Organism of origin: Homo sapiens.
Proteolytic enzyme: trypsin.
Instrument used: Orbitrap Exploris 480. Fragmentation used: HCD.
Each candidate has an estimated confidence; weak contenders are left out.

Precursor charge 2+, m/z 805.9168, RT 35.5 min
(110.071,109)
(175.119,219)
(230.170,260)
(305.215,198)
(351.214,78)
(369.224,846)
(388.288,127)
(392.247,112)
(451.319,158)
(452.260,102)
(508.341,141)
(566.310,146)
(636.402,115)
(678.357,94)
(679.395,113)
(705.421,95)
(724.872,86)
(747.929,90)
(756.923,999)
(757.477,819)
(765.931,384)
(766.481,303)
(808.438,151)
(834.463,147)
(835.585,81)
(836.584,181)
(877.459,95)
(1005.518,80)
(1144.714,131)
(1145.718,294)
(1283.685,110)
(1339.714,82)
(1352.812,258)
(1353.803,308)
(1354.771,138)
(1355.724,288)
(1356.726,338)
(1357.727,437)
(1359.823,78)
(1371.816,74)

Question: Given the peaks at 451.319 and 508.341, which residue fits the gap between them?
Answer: Delta = 57.022; match: glycine (G) (residue mass 57.021).

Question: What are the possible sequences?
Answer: [+304.2071]-SSSLES[+79.9663]QGK[+304.2071]
Estimated confidence: very high
Runners-up: none

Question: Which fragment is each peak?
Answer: 305.215 is intact tag, 392.247 is b1, 451.319 is y1, 508.341 is y2, 566.310 is b3, 636.402 is y3, 679.395 is b4, 705.421 is y4-H3PO4, 756.923 is precursor-H3PO4^2, 808.438 is b5, 834.463 is y5-H3PO4, 877.459 is b6-H3PO4, 1005.518 is b7-H3PO4

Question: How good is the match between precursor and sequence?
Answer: Using the theoretical m/z of 805.9178, one obtains an error of -1.2 ppm.

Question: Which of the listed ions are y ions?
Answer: y1, y2 and y3.